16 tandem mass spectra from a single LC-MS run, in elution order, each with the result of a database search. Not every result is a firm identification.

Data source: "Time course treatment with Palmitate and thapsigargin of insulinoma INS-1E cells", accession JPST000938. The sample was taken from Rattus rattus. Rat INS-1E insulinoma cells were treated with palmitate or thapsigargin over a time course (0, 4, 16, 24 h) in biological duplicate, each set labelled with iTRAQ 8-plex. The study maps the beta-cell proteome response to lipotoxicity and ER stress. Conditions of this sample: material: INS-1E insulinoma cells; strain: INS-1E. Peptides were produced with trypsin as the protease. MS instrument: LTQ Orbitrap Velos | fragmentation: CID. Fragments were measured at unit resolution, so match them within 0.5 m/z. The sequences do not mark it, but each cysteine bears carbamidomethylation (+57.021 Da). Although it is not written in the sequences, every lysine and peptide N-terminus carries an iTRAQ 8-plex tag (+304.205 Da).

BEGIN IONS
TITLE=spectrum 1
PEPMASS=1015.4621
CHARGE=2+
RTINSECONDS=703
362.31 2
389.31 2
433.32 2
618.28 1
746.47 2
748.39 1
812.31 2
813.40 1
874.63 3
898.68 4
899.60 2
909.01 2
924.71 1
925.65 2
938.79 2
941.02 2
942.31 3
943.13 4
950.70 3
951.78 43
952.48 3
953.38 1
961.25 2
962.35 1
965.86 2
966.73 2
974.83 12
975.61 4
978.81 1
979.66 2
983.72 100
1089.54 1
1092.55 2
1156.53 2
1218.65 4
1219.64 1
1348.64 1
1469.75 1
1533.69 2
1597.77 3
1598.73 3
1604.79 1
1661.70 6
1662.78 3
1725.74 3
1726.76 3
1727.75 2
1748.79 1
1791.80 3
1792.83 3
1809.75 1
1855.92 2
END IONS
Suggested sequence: GAGQQQSQEM(ox)M(ox)EVDR
Chance of being right: 0.90
Fragment assignments:
  362.31 b1
  389.31 y3
  433.32 b2
  746.47 b5
  874.63 b6
  1218.65 b9
  1219.64 b9 M+1
  1597.77 y13
  1598.73 y13 M+1
  1855.92 b14

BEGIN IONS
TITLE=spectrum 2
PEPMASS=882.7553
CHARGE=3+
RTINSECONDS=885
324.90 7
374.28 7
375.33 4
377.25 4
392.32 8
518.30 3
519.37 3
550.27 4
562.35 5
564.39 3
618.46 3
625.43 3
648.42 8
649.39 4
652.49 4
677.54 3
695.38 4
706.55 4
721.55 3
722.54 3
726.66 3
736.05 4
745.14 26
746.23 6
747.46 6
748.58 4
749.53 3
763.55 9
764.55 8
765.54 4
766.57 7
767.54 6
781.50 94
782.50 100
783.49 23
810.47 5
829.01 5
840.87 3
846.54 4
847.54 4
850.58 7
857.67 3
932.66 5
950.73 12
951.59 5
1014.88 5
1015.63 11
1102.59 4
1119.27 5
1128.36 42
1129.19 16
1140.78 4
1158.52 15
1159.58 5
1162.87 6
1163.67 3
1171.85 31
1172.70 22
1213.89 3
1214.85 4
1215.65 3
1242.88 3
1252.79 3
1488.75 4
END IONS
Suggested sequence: SPEEGAGPEPSGQSPATDSTRER
Chance of being right: 0.90
Fragment assignments:
  392.32 b1
  618.46 b3
  648.42 y5
  649.39 y5 M+1
  745.14 y14++
  763.55 y6
  846.54 y7-H2O
  932.66 b7
  950.73 y19++
  1102.59 y10-NH3
  1128.36 y22++
  1158.52 b9
  1159.58 b9 M+1
  1171.85 b21++
  1488.75 y14

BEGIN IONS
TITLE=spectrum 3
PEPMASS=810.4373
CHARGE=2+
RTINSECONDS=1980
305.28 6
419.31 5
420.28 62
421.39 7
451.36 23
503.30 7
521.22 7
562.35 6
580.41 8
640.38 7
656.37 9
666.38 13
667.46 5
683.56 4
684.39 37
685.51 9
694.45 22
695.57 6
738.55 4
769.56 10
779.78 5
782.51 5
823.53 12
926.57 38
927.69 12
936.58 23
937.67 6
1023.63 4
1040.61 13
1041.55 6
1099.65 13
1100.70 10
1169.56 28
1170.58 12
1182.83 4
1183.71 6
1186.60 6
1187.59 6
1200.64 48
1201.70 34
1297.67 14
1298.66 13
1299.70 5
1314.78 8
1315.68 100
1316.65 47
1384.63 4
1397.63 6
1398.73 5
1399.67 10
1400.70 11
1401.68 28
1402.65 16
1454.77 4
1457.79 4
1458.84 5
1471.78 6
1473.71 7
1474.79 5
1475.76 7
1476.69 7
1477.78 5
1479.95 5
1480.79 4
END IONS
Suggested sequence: DTYIENEK
Chance of being right: 0.99
Fragment assignments:
  420.28 b1
  421.39 b1 M+1
  451.36 y1
  503.30 b2-H2O
  521.22 b2
  562.35 y2-H2O
  580.41 y2
  656.37 a3
  666.38 b3-H2O
  667.46 b3-H2O M+1
  684.39 b3
  685.51 b3 M+1
  694.45 y3
  695.57 y3 M+1
  769.56 a4
  823.53 y4
  926.57 b5
  927.69 b5 M+1
  936.58 y5
  937.67 y5 M+1
  1023.63 b6-NH3
  1040.61 b6
  1041.55 b6 M+1
  1099.65 y6
  1100.70 y6 M+1
  1169.56 b7
  1170.58 b7 M+1
  1183.71 y7-NH3
  1200.64 y7
  1201.70 y7 M+1

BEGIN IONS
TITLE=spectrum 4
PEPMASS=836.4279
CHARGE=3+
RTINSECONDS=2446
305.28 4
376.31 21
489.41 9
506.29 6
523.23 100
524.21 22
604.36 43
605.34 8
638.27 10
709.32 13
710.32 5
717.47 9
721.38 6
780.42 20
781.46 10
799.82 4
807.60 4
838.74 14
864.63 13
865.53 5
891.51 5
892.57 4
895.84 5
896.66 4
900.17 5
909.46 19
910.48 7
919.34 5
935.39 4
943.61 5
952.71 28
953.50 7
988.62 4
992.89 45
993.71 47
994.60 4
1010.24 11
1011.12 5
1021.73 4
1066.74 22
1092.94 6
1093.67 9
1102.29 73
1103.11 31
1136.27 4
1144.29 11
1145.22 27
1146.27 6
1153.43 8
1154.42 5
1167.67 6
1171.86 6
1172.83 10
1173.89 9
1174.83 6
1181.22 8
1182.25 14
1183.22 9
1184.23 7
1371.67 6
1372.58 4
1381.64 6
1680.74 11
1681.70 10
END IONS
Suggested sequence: ALDLDSSCKEAADGYQR
Chance of being right: 0.99
Fragment assignments:
  376.31 b1
  489.41 b2
  506.29 y4-NH3
  523.23 y4
  524.21 y4 M+1
  604.36 b3
  605.34 b3 M+1
  638.27 y5
  709.32 y6
  710.32 y6 M+1
  717.47 b4
  780.42 y7
  781.46 y7 M+1
  799.82 b9++
  838.74 y12++
  864.63 b10++
  895.84 y13++
  900.17 b11++
  909.46 y8
  910.48 y8 M+1
  935.39 b12++
  943.61 y14-H2O++
  952.71 y14++
  988.62 b7-H2O
  992.89 b13++
  1010.24 y15++
  1021.73 b14++
  1066.74 y16++

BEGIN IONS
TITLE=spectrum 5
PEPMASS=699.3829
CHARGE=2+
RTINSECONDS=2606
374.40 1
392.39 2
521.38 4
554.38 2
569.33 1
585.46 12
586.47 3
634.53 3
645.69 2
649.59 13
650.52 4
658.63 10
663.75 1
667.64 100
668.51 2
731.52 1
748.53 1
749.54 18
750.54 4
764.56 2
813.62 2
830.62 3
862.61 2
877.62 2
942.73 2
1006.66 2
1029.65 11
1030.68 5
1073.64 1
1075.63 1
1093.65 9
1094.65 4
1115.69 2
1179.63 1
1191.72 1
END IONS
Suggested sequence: SEIDLM(ox)TIR
Chance of being right: 0.99
Fragment assignments:
  392.39 b1
  521.38 b2
  634.53 b3
  649.59 y5
  650.52 y5 M+1
  731.52 b4-H2O
  749.54 b4
  750.54 b4 M+1
  862.61 b5
  877.62 y7
  1006.66 y8
  1093.65 b7-NH3
  1094.65 b7-NH3 M+1

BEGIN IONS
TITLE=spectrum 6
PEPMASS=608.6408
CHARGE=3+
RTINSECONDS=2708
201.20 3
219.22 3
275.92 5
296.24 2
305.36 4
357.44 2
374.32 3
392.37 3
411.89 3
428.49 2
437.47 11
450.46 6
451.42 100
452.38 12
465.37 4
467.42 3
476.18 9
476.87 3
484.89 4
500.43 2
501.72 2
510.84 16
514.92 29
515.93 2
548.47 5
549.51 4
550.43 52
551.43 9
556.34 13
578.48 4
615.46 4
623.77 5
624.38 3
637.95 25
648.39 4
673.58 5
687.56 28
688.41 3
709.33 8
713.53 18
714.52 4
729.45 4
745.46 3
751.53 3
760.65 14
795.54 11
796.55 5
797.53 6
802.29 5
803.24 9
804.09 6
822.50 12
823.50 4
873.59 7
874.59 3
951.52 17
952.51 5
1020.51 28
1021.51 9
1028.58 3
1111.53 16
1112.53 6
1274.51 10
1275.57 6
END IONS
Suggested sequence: CEDLECYVK
Chance of being right: 0.99
Fragment assignments:
  275.92 y2++
  357.44 y3++
  411.89 b4++
  437.47 y4++
  451.42 y1
  452.38 y1 M+1
  465.37 b1
  467.42 b5-H2O++
  476.18 b5++
  550.43 y2
  551.43 y2 M+1
  556.34 b6++
  637.95 b7++
  687.56 b8++
  709.33 b3
  713.53 y3
  714.52 y3 M+1
  822.50 b4
  823.50 b4 M+1
  873.59 y4
  874.59 y4 M+1
  951.52 b5
  952.51 b5 M+1
  1111.53 b6
  1112.53 b6 M+1
  1274.51 b7
  1275.57 b7 M+1

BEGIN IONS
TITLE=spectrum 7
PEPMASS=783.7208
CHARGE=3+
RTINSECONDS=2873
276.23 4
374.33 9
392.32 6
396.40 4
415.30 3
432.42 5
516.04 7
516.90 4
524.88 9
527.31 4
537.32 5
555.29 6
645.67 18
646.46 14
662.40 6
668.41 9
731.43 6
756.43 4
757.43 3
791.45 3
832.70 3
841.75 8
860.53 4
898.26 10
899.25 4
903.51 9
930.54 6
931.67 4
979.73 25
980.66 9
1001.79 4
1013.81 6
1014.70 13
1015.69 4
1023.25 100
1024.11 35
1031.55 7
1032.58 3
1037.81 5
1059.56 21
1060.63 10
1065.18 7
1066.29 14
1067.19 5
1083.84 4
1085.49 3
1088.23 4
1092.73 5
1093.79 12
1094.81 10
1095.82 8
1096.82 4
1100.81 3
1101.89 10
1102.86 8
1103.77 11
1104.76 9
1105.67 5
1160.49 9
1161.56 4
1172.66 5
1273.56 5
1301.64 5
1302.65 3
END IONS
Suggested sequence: SYIDFEIEQEETERTR
Chance of being right: 0.99
Fragment assignments:
  276.23 y2
  392.32 b1
  396.40 y6++
  415.30 y3-NH3
  432.42 y3
  524.88 y8++
  527.31 a2
  537.32 b2-H2O
  555.29 b2
  645.67 y10++
  662.40 y5
  668.41 b3
  791.45 y6
  898.26 y14++
  903.51 y7-NH3
  930.54 b5
  931.67 b5 M+1
  979.73 y15++
  1059.56 b6
  1060.63 b6 M+1
  1088.23 b15++
  1160.49 y9-NH3
  1161.56 y9-NH3 M+1
  1172.66 b7
  1301.64 b8
  1302.65 b8 M+1

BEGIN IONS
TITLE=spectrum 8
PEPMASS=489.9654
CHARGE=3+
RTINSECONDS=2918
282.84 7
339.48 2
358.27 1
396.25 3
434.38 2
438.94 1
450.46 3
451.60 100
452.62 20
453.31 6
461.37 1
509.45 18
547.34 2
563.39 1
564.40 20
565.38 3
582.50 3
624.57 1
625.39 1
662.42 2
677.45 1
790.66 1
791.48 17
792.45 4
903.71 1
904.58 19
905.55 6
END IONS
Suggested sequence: EIDELIK
Chance of being right: 0.40
Also possible: ELDELLK (0.40); ELDEIIK (0.10); ELEDLLK (0.05)
Fragment assignments for the leading candidate:
  282.84 y2++
  396.25 b4++
  451.60 y1
  452.62 y1 M+1
  509.45 b6++
  564.40 y2
  565.38 y2 M+1
  791.48 b4
  792.45 b4 M+1
  904.58 b5
  905.55 b5 M+1

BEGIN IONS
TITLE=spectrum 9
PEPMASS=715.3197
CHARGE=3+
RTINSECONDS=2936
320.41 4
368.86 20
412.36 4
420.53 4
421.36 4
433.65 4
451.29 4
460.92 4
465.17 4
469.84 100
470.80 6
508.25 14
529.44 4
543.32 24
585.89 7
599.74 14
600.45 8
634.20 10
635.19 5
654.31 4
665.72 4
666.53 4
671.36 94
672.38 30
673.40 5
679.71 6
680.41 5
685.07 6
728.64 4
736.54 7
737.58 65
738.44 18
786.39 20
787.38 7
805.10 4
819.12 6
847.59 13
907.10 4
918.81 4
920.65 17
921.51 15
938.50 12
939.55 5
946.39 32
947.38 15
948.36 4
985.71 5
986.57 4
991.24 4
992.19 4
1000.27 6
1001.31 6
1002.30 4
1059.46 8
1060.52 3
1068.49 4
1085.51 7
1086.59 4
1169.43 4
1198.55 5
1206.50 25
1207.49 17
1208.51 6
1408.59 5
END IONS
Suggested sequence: CRDSDFLCDYGFER
Chance of being right: 0.99
Fragment assignments:
  368.86 b3++
  412.36 b4++
  451.29 y3
  469.84 b5++
  508.25 y4
  543.32 b6++
  599.74 b7++
  654.31 y5-NH3
  671.36 y5
  672.38 y5 M+1
  736.54 b3
  737.58 b9++
  786.39 y6
  787.38 y6 M+1
  819.12 b10++
  847.59 b11++
  938.50 b5
  939.55 b5 M+1
  946.39 y7
  947.38 y7 M+1
  1059.46 y8
  1060.52 y8 M+1
  1068.49 b6-NH3
  1085.51 b6
  1086.59 b6 M+1
  1198.55 b7
  1206.50 y9
  1207.49 y9 M+1
  1408.59 y11

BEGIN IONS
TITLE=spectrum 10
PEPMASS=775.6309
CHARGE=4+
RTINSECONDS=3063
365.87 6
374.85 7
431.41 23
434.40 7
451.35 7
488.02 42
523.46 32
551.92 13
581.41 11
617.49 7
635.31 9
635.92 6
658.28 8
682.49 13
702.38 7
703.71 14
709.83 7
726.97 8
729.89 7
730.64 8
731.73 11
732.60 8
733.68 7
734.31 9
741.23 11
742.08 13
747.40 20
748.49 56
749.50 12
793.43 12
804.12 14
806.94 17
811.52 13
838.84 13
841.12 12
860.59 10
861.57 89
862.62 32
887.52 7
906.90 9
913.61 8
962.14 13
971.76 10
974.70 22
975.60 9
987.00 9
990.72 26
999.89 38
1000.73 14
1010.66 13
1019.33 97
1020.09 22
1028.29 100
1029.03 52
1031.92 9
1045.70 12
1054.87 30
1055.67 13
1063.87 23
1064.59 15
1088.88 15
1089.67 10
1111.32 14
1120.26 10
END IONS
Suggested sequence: ENSLILAGGDCQLHTM(ox)DLETGTFTR
Chance of being right: 0.99
Fragment assignments:
  374.85 b4++
  434.40 b1
  488.02 b6++
  523.46 b7++
  581.41 y5
  617.49 b3-H2O
  682.49 y6
  748.49 b4
  749.50 b4 M+1
  811.52 y7
  838.84 b13++
  861.57 b5
  862.62 b5 M+1
  913.61 y15++
  974.70 b6
  975.60 b6 M+1
  999.89 y17++
  1028.29 y18++
  1045.70 b7
  1063.87 y19++
  1088.88 b17++
  1120.26 y20++

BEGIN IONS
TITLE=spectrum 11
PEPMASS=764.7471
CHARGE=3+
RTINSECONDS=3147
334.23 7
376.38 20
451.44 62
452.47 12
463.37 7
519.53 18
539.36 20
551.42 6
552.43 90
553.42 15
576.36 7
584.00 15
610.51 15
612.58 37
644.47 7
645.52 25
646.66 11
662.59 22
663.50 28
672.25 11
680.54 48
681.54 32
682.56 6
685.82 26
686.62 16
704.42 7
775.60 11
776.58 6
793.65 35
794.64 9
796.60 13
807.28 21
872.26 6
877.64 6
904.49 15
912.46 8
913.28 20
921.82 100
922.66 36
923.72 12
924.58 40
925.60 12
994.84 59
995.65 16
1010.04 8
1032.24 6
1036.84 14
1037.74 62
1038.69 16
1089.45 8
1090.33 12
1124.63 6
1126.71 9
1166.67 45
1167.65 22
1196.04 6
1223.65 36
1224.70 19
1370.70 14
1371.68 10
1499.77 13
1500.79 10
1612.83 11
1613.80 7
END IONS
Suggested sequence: AYAADQLEGFELQTK
Chance of being right: 0.99
Fragment assignments:
  376.38 b1
  451.44 y1
  452.47 y1 M+1
  519.53 b7++
  539.36 b2
  552.43 y2
  553.42 y2 M+1
  584.00 b8++
  610.51 b3
  612.58 b9++
  662.59 y3-H2O
  663.50 b4-H2O or y3-NH3
  680.54 y3
  685.82 b10++
  775.60 y4-H2O
  793.65 y4
  794.64 y4 M+1
  796.60 b5
  807.28 b12++
  877.64 y13++
  921.82 b14++
  922.66 y5
  923.72 y5 M+1
  924.58 b6
  925.60 b6 M+1
  1037.74 b7
  1038.69 b7 M+1
  1126.71 y7
  1166.67 b8
  1167.65 b8 M+1
  1223.65 b9
  1224.70 b9 M+1
  1370.70 b10
  1371.68 b10 M+1
  1499.77 b11
  1500.79 b11 M+1
  1612.83 b12
  1613.80 b12 M+1

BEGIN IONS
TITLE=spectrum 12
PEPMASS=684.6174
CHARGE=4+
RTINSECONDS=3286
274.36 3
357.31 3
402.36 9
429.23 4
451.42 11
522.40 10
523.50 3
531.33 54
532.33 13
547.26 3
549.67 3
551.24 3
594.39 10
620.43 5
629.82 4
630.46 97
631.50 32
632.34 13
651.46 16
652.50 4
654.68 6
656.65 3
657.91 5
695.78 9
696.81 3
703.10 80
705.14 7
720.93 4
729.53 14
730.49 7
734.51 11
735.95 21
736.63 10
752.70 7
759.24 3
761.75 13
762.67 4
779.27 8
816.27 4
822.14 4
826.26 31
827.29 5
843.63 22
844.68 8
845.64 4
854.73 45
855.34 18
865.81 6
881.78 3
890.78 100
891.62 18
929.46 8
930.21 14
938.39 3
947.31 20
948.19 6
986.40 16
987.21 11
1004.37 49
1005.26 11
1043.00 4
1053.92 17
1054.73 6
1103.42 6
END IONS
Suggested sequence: SINDPEHPLTLEELNVVEQVR
Chance of being right: 0.99
Fragment assignments:
  274.36 y2
  402.36 y3
  531.33 y4
  532.33 y4 M+1
  630.46 y5
  631.50 y5 M+1
  705.14 b10++
  729.53 y6
  730.49 y6 M+1
  734.51 b4
  761.75 b11++
  826.26 b12++
  843.63 y7
  844.68 y7 M+1
  890.78 b13++
  947.31 b14++
  1004.37 b15++
  1053.92 b16++
  1103.42 b17++

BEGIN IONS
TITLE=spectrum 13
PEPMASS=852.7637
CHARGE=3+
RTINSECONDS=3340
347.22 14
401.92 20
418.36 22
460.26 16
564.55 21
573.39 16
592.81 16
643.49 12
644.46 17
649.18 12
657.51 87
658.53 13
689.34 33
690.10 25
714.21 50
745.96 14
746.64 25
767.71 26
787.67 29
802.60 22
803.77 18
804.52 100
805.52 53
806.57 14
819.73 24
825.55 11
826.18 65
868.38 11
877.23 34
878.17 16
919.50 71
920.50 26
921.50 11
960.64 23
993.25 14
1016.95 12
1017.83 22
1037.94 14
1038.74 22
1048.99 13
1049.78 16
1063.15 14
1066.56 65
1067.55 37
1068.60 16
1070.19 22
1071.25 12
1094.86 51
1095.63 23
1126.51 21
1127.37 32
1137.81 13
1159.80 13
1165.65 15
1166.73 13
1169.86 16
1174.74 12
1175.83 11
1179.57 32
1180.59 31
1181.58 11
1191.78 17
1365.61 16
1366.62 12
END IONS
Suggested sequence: LLRDM(ox)NQGELFDCALLGDR
Chance of being right: 0.99
Fragment assignments:
  347.22 y3
  401.92 b4++
  418.36 b1
  460.26 y4
  573.39 y5
  644.46 y6
  689.34 b9++
  745.96 b10++
  802.60 b4
  804.52 y7 or y14++
  819.73 b11++
  877.23 b12++
  919.50 y8
  920.50 y8 M+1
  1048.99 b15++
  1066.56 y9
  1067.55 y9 M+1
  1070.19 y18++
  1179.57 y10
  1191.78 b7 or b18++
  1365.61 y12
  1366.62 y12 M+1

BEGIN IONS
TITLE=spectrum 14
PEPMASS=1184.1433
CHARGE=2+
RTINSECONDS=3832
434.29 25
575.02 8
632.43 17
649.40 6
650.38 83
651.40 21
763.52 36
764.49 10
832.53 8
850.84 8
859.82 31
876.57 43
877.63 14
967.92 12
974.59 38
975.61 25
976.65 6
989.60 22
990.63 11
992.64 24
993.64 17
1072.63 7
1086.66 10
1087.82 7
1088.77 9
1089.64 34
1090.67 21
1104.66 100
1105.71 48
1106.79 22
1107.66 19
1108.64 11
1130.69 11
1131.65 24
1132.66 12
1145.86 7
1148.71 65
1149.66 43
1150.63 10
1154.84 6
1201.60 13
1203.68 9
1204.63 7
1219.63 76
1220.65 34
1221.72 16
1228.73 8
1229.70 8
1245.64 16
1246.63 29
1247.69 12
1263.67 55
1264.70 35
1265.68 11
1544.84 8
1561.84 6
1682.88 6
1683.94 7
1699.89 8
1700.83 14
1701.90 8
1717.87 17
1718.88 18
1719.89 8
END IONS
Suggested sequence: ETDLLLDDSLVSLFGNRR
Chance of being right: 0.90
Fragment assignments:
  434.29 b1
  575.02 y10++
  649.40 y5
  650.38 b3
  651.40 b3 M+1
  763.52 b4
  764.49 b4 M+1
  832.53 y7-NH3
  859.82 y15++
  876.57 b5
  877.63 b5 M+1
  989.60 b6
  990.63 b6 M+1
  1086.66 b7-H2O
  1087.82 b7-H2O M+1
  1104.66 b7
  1105.71 b7 M+1
  1130.69 y10-H2O
  1131.65 y10-NH3
  1132.66 y10-NH3 M+1
  1148.71 y10
  1149.66 y10 M+1
  1201.60 b8-H2O
  1219.63 b8
  1220.65 b8 M+1
  1245.64 y11-H2O
  1246.63 y11-NH3
  1247.69 y11-NH3 M+1
  1263.67 y11
  1264.70 y11 M+1
  1699.89 y15-H2O
  1717.87 y15

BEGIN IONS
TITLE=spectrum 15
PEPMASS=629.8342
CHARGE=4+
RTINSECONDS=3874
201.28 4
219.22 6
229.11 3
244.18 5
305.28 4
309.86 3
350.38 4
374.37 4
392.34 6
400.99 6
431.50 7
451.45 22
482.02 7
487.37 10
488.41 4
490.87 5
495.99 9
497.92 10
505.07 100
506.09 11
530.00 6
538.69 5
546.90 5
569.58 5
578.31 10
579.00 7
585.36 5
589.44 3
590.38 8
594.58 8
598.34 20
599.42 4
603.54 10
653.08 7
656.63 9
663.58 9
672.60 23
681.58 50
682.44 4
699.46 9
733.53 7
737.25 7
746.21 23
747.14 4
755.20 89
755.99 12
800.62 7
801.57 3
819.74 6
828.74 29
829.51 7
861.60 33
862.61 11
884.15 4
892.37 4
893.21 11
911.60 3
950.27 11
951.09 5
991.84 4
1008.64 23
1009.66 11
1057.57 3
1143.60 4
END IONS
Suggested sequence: SLIDQFFGVEFETTM(ox)K
Chance of being right: 0.99
Fragment assignments:
  350.38 y3++
  392.34 b1
  451.45 y1
  487.37 b2-H2O
  488.41 b2-H2O M+1
  505.07 b6++ or b2
  590.38 a3
  598.34 y2
  599.42 y2 M+1
  603.54 y7++
  653.08 y8++
  656.63 b9++
  672.60 y9-H2O++
  681.58 y9++
  699.46 y3
  733.53 b4
  746.21 y10-H2O++
  755.20 y10++
  800.62 y4
  801.57 y4 M+1
  828.74 y11++
  861.60 b5
  862.61 b5 M+1
  911.60 y5-H2O
  950.27 y13++
  1008.64 b6
  1009.66 b6 M+1

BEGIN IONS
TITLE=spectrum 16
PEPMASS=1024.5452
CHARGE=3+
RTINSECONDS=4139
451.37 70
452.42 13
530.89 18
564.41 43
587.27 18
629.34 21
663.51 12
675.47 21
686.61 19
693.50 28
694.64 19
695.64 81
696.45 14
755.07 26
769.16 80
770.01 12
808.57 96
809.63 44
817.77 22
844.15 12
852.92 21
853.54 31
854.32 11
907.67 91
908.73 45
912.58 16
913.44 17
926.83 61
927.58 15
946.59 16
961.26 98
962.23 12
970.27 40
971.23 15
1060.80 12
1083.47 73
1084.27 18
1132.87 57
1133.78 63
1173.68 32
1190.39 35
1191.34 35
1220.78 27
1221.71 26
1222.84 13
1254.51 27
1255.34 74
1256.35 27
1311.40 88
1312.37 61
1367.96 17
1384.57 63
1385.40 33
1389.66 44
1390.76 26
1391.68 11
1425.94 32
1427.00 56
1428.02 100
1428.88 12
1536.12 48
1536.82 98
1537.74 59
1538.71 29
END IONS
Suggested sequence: HM(ox)EEVNLTDFPAFSIIVDELK
Chance of being right: 0.99
Fragment assignments:
  451.37 y1
  452.42 y1 M+1
  530.89 b6++
  564.41 y2
  587.27 b7++
  675.47 y3-H2O
  693.50 y3
  695.64 b9++
  808.57 y4
  809.63 y4 M+1
  817.77 b11++
  844.15 b12-H2O++
  852.92 b12++
  907.67 y5
  908.73 y5 M+1
  926.83 b13++
  946.59 b5
  970.27 b14++
  1083.47 b16++
  1132.87 b17++
  1133.78 y7
  1173.68 b7
  1190.39 b18++
  1220.78 y8
  1254.51 b19++
  1311.40 b20++
  1367.96 y9
  1389.66 b9
  1390.76 b9 M+1
  1536.82 b10
  1537.74 b10 M+1